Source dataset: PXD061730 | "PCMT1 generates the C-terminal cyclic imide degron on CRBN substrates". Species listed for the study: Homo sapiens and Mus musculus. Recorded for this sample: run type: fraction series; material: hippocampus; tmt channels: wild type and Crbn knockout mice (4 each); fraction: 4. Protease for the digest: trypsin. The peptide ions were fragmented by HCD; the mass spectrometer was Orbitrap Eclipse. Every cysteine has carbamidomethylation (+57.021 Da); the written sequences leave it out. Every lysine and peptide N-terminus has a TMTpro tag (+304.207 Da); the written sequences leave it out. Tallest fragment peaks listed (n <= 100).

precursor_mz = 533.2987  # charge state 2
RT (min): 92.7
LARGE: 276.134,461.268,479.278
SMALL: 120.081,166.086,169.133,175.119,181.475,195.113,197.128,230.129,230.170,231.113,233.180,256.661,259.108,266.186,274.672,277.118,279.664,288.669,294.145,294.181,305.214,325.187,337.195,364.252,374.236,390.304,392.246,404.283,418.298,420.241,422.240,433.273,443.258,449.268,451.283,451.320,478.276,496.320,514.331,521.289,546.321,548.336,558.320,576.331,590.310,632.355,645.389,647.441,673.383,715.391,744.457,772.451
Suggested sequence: SSPPVQF (99%)
PTMs: only the fixed ones; Chemical formula: C43[13C]7H77N9[15N]2O14; Error: +0.1 ppm; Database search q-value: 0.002
Peak annotations: immonium F at 120.081 | y1 at 166.086 | PV-CO internal at 169.133 | PP internal at 195.113 | PV internal at 197.128 | y2-H2O at 276.134 | y2-NH3 at 277.118 | y2 at 294.145 | PPV internal at 294.181 | whole tag at 305.214 | PVQ internal at 325.187 | a1 at 364.252 | b1 at 392.246 | PPVQ internal at 422.240 | a2 at 451.283 | b2-H2O at 461.268 | b2 at 479.278 | a3 at 548.336 | b3-H2O at 558.320 | b3 at 576.331 | a4 at 645.389 | b4 at 673.383 | a5 at 744.457 | b5 at 772.451